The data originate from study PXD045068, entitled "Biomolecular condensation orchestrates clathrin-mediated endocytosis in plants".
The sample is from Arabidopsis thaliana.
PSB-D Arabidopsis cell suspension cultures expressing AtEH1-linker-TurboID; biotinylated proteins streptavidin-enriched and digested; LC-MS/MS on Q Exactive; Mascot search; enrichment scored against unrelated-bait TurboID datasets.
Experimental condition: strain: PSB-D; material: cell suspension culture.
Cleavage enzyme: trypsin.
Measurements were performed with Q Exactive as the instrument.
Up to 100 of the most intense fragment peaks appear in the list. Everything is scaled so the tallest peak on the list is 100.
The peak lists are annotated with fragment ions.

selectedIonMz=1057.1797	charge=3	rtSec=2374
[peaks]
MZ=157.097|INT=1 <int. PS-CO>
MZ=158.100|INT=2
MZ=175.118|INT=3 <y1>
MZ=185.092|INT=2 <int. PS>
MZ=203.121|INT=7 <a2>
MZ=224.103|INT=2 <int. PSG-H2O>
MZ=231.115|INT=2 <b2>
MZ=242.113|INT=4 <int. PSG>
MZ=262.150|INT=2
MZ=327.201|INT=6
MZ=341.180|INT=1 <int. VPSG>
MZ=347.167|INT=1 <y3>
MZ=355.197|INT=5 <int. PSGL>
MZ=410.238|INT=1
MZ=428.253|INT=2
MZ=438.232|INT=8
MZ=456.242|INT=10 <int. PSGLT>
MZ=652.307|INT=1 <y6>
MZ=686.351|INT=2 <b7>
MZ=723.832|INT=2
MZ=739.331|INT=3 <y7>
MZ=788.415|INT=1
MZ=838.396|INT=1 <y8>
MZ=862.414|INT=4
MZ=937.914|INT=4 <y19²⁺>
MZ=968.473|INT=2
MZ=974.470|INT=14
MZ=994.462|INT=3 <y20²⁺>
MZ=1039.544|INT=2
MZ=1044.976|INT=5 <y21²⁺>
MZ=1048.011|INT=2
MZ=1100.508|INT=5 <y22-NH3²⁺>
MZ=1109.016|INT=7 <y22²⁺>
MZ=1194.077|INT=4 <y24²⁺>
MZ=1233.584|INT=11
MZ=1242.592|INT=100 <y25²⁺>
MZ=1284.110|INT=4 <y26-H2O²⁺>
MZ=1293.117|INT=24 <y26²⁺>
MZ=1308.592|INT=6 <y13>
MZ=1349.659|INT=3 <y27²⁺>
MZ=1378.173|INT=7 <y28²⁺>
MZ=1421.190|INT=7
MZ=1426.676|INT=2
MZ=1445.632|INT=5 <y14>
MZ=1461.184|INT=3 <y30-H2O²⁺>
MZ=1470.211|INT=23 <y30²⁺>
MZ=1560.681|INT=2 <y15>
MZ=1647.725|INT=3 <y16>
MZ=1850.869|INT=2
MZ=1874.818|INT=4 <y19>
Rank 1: MVPSGLTPGIQTLGGLSDHGGNQNVSSAFGDR [near certain]
Calculated monoisotopic mass: 3168.5258 Da
Intensity explained: 79%
Observed mass: 3168.517 Da
Stretches of unproven order: M1-V2, P3-S4, G9-I10, G14-L16, G20-N24, S27-F29, G30-D31